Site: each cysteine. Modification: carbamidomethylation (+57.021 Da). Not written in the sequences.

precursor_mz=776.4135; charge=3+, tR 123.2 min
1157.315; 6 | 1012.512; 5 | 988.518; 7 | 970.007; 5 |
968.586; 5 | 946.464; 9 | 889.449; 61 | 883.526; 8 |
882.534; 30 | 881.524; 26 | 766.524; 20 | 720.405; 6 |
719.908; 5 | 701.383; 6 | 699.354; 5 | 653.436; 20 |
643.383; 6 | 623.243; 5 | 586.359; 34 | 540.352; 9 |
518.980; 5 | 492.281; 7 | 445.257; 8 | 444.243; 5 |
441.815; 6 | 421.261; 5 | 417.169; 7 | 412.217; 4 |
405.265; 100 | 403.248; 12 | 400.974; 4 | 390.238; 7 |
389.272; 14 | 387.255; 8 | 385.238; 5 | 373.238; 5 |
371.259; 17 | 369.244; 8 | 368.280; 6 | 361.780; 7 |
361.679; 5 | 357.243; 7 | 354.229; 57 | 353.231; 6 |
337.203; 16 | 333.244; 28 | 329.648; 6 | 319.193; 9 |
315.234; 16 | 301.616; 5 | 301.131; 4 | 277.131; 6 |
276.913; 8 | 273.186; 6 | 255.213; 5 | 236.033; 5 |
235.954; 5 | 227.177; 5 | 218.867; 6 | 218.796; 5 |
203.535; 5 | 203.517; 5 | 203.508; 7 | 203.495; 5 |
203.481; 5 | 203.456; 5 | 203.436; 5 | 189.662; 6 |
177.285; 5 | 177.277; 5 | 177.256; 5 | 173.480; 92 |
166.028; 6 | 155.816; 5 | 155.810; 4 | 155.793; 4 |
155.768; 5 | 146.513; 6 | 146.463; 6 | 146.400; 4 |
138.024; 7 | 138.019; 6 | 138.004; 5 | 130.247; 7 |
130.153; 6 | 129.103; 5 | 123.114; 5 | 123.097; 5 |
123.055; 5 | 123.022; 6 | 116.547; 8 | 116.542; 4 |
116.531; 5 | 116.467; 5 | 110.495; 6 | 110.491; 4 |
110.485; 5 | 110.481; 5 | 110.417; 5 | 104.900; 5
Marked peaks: -
Candidates: not identified

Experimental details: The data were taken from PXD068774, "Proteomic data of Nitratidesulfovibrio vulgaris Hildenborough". Sample organism: Nitratidesulfovibrio vulgaris str. Hildenborough. The sample: strain: Hildenborough DSM 644; material: whole cell pellet; treatment: no sulfamethoxazole; dose: 0 µM; medium: hydrogen, acetate, sulfate; time: day 31, late stationary phase; extract: tryptic digest of crude extract. Enzyme used for proteolysis: trypsin. Run on Orbitrap Fusion, fragmented with HCD.